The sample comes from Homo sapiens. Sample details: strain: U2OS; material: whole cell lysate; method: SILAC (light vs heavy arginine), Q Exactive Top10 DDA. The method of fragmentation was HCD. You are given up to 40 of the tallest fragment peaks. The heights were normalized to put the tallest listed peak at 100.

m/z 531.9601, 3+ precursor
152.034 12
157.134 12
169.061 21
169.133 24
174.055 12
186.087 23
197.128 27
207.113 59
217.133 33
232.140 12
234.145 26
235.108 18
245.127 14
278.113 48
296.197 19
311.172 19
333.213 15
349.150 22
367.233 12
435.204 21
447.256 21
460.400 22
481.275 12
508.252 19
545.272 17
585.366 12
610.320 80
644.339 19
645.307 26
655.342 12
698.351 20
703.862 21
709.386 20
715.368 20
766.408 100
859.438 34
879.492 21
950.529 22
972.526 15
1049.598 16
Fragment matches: y2 +SK = 234.145; y3 +V = 333.213; y4 +N = 447.256; y5 +Y = 610.320; y6 +V = 709.386; y7 +G = 766.408; y8 +L = 879.492; y9 +A = 950.529; y10 +V = 1049.598; b2 +AY = 235.108; b3 +N = 349.150; b5 +PV = 545.272; b6 +V = 644.339; b7-NH3 = 698.351; a2 = 207.113; int(PV-CO) = 169.133; int(PV) = 197.128; int(YN) = 278.113; int(PVV) = 296.197; int(NPV) = 311.172; int(PVVA) = 367.233
Call: AYNPVVALGVYNVSK - 99%
Mods: none
Formula: C74H116N18O21
Mass error: +1.4 ppm
Intensity explained: 64%
Cleavages seen: 11 of 14
Protein: Dehydrogenase/reductase SDR family member 2, mitochondrial (DHRS2, Q13268)
Residues: 175-189
Order not shown by the fragments: A1-Y2, P4-V5, S14-K15